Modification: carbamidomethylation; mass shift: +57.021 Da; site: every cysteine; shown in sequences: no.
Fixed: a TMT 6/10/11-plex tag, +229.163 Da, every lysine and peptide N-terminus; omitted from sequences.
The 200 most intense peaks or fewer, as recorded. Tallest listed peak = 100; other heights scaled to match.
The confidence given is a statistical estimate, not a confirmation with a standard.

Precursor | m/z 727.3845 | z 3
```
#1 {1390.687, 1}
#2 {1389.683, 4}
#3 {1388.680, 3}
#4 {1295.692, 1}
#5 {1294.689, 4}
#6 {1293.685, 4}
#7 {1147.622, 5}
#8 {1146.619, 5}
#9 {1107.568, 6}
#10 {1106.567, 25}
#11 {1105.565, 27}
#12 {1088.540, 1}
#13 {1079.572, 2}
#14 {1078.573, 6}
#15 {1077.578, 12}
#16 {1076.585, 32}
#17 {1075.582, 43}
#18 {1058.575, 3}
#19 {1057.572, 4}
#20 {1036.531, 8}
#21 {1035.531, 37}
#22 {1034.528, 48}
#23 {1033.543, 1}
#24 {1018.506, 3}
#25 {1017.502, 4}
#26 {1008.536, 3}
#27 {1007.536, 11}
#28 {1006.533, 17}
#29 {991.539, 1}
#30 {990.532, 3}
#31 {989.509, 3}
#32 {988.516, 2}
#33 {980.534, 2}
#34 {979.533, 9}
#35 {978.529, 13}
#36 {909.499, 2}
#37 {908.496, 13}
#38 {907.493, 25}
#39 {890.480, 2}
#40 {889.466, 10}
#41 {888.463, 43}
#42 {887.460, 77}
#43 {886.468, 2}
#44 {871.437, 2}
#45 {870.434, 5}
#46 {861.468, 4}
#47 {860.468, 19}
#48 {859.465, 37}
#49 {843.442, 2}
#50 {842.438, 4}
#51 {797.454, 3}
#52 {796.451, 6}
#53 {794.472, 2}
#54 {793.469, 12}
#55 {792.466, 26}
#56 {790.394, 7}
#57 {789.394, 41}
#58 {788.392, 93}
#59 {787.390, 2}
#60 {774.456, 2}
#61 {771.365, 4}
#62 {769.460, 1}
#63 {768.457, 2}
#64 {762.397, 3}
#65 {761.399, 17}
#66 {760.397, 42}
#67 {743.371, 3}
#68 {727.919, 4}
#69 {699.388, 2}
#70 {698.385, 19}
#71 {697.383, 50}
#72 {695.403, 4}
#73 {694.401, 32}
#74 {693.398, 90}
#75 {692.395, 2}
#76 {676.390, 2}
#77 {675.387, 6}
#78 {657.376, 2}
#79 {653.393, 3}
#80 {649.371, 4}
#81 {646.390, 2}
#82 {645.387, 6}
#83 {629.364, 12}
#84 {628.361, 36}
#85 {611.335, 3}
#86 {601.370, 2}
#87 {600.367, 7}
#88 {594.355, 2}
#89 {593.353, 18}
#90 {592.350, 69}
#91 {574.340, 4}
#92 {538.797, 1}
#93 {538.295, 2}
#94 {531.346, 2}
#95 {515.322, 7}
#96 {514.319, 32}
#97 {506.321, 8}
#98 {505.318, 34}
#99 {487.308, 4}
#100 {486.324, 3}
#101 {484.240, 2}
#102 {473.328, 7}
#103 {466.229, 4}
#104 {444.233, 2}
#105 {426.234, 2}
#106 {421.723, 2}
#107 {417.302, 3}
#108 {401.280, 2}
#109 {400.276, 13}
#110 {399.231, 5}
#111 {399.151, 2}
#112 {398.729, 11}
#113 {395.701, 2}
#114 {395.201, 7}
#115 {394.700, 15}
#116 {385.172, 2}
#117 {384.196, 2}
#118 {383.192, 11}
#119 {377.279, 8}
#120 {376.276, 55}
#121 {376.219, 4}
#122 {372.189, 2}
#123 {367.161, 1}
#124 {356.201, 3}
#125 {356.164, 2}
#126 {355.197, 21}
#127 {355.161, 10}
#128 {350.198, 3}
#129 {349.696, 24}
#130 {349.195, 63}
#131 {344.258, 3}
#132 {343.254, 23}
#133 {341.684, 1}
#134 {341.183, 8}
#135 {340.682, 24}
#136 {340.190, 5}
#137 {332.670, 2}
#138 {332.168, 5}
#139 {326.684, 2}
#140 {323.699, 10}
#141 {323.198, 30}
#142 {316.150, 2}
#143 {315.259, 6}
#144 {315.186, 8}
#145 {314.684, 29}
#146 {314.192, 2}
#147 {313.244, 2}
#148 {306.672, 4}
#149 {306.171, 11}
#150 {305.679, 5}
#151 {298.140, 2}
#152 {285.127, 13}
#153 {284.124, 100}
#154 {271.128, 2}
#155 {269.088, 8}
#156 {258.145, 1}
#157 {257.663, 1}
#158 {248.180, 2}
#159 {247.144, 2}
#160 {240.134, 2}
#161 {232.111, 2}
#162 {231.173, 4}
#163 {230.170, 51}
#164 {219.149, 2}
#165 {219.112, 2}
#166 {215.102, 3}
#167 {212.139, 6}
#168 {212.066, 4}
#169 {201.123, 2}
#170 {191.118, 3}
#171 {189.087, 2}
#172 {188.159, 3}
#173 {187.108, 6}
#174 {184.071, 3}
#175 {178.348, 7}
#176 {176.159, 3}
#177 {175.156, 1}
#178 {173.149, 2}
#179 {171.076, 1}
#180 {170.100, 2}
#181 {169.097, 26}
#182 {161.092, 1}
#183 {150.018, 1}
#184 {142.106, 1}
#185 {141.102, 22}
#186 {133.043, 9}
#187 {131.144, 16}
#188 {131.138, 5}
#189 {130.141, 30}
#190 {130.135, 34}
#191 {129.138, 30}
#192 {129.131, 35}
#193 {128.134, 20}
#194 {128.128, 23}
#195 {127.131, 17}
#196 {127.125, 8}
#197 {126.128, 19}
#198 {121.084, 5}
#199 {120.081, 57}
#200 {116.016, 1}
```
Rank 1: LGNNCVFAPADVTSEK, 99%
Modified residues: only the fixed ones; Calculated monoisotopic mass: 2179.1349 Da; Precursor mass error: -1.5 ppm; Matched intensity: 79%; Protein: 3-hydroxyacyl-CoA dehydrogenase type-2 (HSD17B10, Q99714); Species: Homo sapiens; Residues whose order the peaks leave open: none
Annotated peaks:
- 120.081: imm F
- 121.084: imm F M+1
- 126.128: reporter
- 127.125: reporter
- 127.131: reporter
- 128.128: reporter
- 128.134: reporter
- 129.131: reporter
- 129.138: reporter
- 130.135: reporter
- 130.141: reporter
- 131.138: reporter
- 131.144: reporter
- 133.043: imm C(cam)
- 141.102: internal-AP-CO
- 142.106: internal-AP-CO M+1
- 161.092: internal-TS-CO
- 169.097: internal-AP
- 170.100: internal-AP M+1
- 171.076: internal-TS-H2O
- 187.108: internal-DV-CO
- 189.087: internal-TS
- 191.118: internal-FA-CO
- 201.123: internal-VT
- 215.102: internal-DV
- 219.112: internal-FA
- 219.149: internal-VF-CO
- 230.170: tag ion
- 231.173: tag ion M+1
- 240.134: internal-APA
- 247.144: internal-VF
- 284.124: internal-PAD
- 285.127: internal-PAD M+1
- 298.140: internal-DVT-H2O
- 315.259: a1
- 316.150: internal-DVT
- 343.254: b1
- 344.258: b1 M+1
- 355.161: internal-APAD
- 356.164: internal-APAD M+1
- 376.276: y1
- 377.279: y1 M+1
- 383.192: internal-PADV
- 384.196: internal-PADV M+1
- 400.276: b2
- 401.280: b2 M+1
- 484.240: internal-PADVT
- 486.324: a3
- 487.308: y2-H2O
- 505.318: y2
- 506.321: y2 M+1
- 514.319: b3
- 515.322: b3 M+1
- 538.295: y8 2+
- 538.797: y8 2+ M+1
- 574.340: y3-H2O
- 592.350: y3
- 593.353: y3 M+1
- 594.355: y3 M+2
- 600.367: a4
- 601.370: a4 M+1
- 611.335: b4-NH3
- 628.361: b4
- 629.364: b4 M+1
- 675.387: y4-H2O
- 676.390: y4-H2O M+1
- 693.398: y4
- 694.401: y4 M+1
- 695.403: y4 M+2
- 760.397: a5
- 761.399: a5 M+1
- 762.397: a5 M+2
- 771.365: b5-NH3
- 774.456: y5-H2O
- 788.392: b5
- 789.394: b5 M+1
- 790.394: b5 M+2
- 792.466: y5
- 793.469: y5 M+1
- 794.472: y5 M+2
- 859.465: a6
- 860.468: a6 M+1
- 861.468: a6 M+2
- 870.434: b6-NH3
- 871.437: b6-NH3 M+1
- 887.460: b6
- 888.463: b6 M+1
- 889.466: b6 M+2
- 907.493: y6
- 908.496: y6 M+1
- 909.499: y6 M+2
- 978.529: y7
- 979.533: y7 M+1
- 980.534: y7 M+2
- 1006.533: a7
- 1007.536: a7 M+1
- 1008.536: a7 M+2
- 1017.502: b7-NH3
- 1018.506: b7-NH3 M+1
- 1034.528: b7
- 1035.531: b7 M+1
- 1036.531: b7 M+2
- 1057.572: y8-H2O
- 1058.575: y8-H2O M+1
- 1075.582: y8
- 1076.585: y8 M+1
- 1077.578: a8
- 1078.573: a8 M+1
- 1079.572: a8 M+2
- 1088.540: b8-NH3
- 1105.565: b8
- 1106.567: b8 M+1
- 1107.568: b8 M+2
- 1146.619: y9
- 1147.622: y9 M+1
- 1293.685: y10
- 1294.689: y10 M+1
- 1295.692: y10 M+2
- 1388.680: b11
- 1389.683: b11 M+1
- 1390.687: b11 M+2

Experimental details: Species listed for the study: Homo sapiens and Mus musculus. Recorded for this sample: material: patient-derived xenograft tumor; clinical group: ER-positive breast cancer; fraction: 04. Peptides were generated by digestion with trypsin. MS/MS on LTQ Orbitrap, fragmentation by HCD.